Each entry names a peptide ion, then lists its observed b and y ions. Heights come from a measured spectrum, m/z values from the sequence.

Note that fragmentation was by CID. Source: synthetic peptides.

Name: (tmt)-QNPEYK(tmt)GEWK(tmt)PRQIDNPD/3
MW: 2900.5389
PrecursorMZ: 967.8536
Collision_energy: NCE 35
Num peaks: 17
358.229 167 b1
472.272 333 b2
698.367 500 b4
702.880 500 b8(2+)
749.404 500 y10(2+)
795.919 333 b9(2+)
861.430 167 b5
954.464 333 y8
974.548 167 b10(2+)
1101.125 500 b12(2+)
1102.597 666 y14(2+)
1165.155 333 b13(2+)
1215.645 999 y16(2+)
1272.666 500 y17(2+)
1279.210 666 b15(2+)
1336.232 333 b16(2+)
1404.752 167 b8

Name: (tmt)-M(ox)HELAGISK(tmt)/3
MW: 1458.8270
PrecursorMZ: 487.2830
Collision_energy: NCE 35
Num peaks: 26
188.642 10 y1(2+)
232.158 10 y2(2+)
257.636 10 b2(2+)
288.700 30 y3(2+)
317.210 20 y4(2+)
322.157 240 b3(2+)
352.729 20 y5(2+)
376.276 300 y1
377.206 80 b1
378.699 539 b4(2+)
409.271 50 y6(2+)
414.218 909 b5(2+)
442.729 999 b6(2+)
463.308 959 y2
473.792 170 y7(2+)
499.271 200 b7(2+)
514.265 80 b2
542.322 230 y8(2+)
576.392 120 y3
633.413 440 y4
643.307 270 b3
704.450 200 y5
756.391 40 b4
817.534 40 y6
827.428 20 b5
884.450 50 b6

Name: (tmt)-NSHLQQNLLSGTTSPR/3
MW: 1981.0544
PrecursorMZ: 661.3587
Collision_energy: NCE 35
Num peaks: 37
230.629 10 y4(2+)
272.172 30 y2
284.656 50 b3(2+)
341.198 50 b4(2+)
344.213 20 b1
359.204 40 y3
405.227 280 b5(2+)
431.245 30 b2
460.251 90 y4
469.256 280 b6(2+)
526.278 500 b7(2+)
561.299 90 y5
568.304 410 b3
582.820 999 b8(2+)
587.315 30 y11(2+)
618.321 509 y6
639.362 460 b9(2+)
651.344 30 y12(2+)
681.388 210 b4
682.878 140 b10(2+)
705.353 739 y7
707.886 70 y13(2+)
711.389 40 b11(2+)
761.912 20 b12(2+)
776.416 10 y14(2+)
809.447 140 b5
812.436 40 b13(2+)
818.437 689 y8
819.932 60 y15(2+)
855.952 20 b14(2+)
904.479 20 b15(2+)
931.521 140 y9
937.505 30 b6
1045.564 130 y10
1164.632 10 b8
1173.622 80 y11
1301.681 10 y12

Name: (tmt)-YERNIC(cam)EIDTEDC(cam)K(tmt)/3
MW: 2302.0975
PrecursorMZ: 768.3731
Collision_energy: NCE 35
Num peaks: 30
376.276 40 y1
396.714 10 b4(2+)
441.215 20 y5(2+)
522.276 40 b2
533.271 30 b6(2+)
536.306 340 y2
597.792 170 b7(2+)
619.792 70 y8(2+)
651.333 150 y3
654.334 120 b8(2+)
699.808 20 y9(2+)
711.848 999 b9(2+)
756.350 70 y10(2+)
780.376 60 y4
792.420 30 b4
813.371 40 y11(2+)
826.893 180 b11(2+)
881.424 370 y5
884.406 480 b12(2+)
891.422 50 y12(2+)
955.943 20 y13(2+)
964.422 40 b13(2+)
996.451 90 y6
1065.535 50 b6
1109.535 30 y7
1194.578 30 b7
1238.577 20 y8
1307.661 10 b8
1398.608 10 y9
1422.688 20 b9

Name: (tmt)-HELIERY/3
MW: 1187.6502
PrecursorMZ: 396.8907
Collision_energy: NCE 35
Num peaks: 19
182.081 10 y1
184.118 30 b1(2+)
234.116 60 y3(2+)
248.639 410 b2(2+)
290.658 779 y4(2+)
305.182 709 b3(2+)
338.182 589 y2
347.200 999 y5(2+)
361.724 170 b4(2+)
367.229 500 b1
411.721 859 y6(2+)
426.245 10 b5(2+)
467.225 659 y3
496.272 529 b2
504.295 10 b6(2+)
580.309 799 y4
609.356 310 b3
693.393 200 y5
822.436 20 y6

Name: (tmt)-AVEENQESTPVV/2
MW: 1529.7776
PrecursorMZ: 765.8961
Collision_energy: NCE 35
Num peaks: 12
314.207 350 y3
400.276 10 b2
415.255 40 y4
502.287 20 y5
529.318 10 b3
631.330 30 y6
658.361 60 b4
772.404 10 b5
900.462 30 b6
1029.505 100 b7
1116.537 80 b8
1217.585 999 b9

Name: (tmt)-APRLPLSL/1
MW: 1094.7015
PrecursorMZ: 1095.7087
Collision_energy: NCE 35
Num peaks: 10
398.260 10 b2
429.271 120 y4
542.355 130 y5
554.361 969 b3
667.445 440 b4
698.456 20 y6
764.498 30 b5
795.509 999 y7
877.582 270 b6
964.614 939 b7